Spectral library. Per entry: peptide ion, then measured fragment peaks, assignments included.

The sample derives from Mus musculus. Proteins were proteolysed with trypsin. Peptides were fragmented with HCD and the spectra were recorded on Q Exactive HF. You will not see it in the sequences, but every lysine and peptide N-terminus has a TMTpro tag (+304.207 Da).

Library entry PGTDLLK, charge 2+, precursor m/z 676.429
  110.072:0.054
  173.150:0.048
  175.120:0.058
  179.171:0.055
  230.171:0.611
  233.181:0.199
  302.820:0.055
  305.215:0.538 "tag ion"
  371.158:0.095
  388.289:0.140
  450.318:0.052
  451.322:1.000 "y_1"
  459.290:0.058 "b_2"
  560.339:0.147 "b_3"
  564.407:0.493 "y_2"
  667.424:0.089 "parent-H2O 2+"
  670.342:0.129
  674.362:0.046
  760.455:0.103 "a_5"
  788.452:0.559 "b_5"
  792.520:0.197 "y_4"
  873.540:0.154 "a_6"
  893.521:0.042
  893.565:0.060 "y_5"
  901.536:0.524 "b_6"
  950.587:0.055 "y_6"
  966.563:0.051
  1047.641:0.411
  1119.674:0.042
  1122.682:0.190
  1173.697:0.046
  1176.706:0.043
  1178.719:0.126
  1189.718:0.158
  1190.717:0.392
  1191.715:0.442
  1193.720:0.139
  1194.725:0.412
  1195.728:0.511
  1196.730:0.748
Probability: 0.95

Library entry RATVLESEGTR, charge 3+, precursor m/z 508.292
  101.072:0.127
  110.072:0.411
  112.088:0.121 "Imm-R-NH3"
  115.087:0.098
  116.071:0.091
  136.076:0.121
  158.093:0.184 "y_1-NH3"
  175.120:1.000 "y_1"
  230.171:0.113
  305.215:0.144 "tag ion"
  312.179:0.150
  333.190:0.148 "y_3"
  434.259:0.248
  449.239:0.136
  451.322:0.316
  504.312:0.102
  533.329:0.134
  549.266:0.154 "y_5"
  562.355:0.172
  564.316:0.138
  579.382:0.139
  590.350:0.532
  616.377:0.113 "b_3-NH3"
  678.310:0.144 "y_6"
  681.865:0.183
  691.367:0.129
  703.437:0.097
  791.394:0.124 "y_7"
  819.427:0.136
  842.408:0.100
  854.387:0.182
  855.384:0.360
  855.487:0.103
  856.383:0.376
  856.486:0.124
  859.395:0.149
  859.499:0.116
  860.397:0.179
  861.402:0.204
  1062.550:0.119 "y_10"
Probability: 0.98